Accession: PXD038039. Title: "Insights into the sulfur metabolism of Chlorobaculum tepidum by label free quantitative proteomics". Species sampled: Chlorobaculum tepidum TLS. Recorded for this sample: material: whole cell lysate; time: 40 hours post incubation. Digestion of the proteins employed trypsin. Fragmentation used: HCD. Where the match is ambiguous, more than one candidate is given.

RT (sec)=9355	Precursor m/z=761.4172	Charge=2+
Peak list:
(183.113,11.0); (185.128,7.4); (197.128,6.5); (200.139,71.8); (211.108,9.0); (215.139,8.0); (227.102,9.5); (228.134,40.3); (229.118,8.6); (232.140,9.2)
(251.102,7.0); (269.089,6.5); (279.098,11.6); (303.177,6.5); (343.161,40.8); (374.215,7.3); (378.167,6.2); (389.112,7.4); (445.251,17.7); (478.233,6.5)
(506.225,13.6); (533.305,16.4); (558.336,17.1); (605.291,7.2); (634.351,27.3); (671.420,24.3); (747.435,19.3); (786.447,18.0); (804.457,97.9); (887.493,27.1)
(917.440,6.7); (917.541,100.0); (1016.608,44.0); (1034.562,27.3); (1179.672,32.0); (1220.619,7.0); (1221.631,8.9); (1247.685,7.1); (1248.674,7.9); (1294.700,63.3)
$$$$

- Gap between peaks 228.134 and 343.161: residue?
  Spacing 115.027 -> aspartate (D), residue mass 115.027.

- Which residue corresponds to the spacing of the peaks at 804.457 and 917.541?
  The gap amounts to 113.084; the matching residue is leucine or isoleucine (L/I) at residue mass 113.084.

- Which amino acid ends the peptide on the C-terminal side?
  Arginine, R.

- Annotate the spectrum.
  533.305: y5
634.351: y6 +T
747.435: y7 +L
804.457: y8 +G
917.541: y9 +L
1016.608: y10 +V
1179.672: y11 +Y
1294.700: y12 +D
228.134: b2 +NI
343.161: b3 +D
506.225: b4 +Y
605.291: b5 +V
786.447: y8-H2O
211.108: b2-NH3
200.139: a2
478.233: a4
197.128: int. LT-H2O
215.139: int. LT
229.118: int. ID
251.102: int. DY-CO
279.098: int. DY
378.167: int. DYV

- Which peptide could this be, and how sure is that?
  NIDYVLGLTGLTSR 0.99